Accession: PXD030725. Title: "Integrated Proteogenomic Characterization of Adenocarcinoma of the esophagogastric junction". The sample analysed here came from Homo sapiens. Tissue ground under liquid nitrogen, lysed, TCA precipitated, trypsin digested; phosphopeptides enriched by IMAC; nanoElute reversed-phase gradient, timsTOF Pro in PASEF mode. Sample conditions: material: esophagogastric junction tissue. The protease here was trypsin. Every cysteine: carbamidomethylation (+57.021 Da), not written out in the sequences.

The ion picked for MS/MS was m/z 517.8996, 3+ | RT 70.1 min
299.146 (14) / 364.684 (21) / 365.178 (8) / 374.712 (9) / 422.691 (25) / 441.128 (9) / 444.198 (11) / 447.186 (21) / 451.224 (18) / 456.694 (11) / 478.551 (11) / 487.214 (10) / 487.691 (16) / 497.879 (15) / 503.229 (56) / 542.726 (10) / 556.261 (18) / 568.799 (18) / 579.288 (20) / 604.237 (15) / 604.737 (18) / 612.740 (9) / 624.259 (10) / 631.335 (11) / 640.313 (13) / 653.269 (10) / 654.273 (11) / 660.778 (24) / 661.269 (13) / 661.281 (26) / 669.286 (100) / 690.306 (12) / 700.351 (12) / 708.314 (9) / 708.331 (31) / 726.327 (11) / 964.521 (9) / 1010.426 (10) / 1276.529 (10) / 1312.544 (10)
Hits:
1. TIISYIDEQFER plus a calcium ion in place of two protons (+37.947 Da), site not determined: probable
Precursor neutral mass: 1550.677 Da
Annotated peaks: y3 (451.224); y7++ (487.691); y4 (579.288); y9-NH3++ (604.237); y9-NH3++ M+1 (604.737); y9++ (612.740); y10-NH3++ (660.778); y10-NH3++ M+1 (661.281); y10++ (669.286); y5-H2O (690.306); y5 (708.331)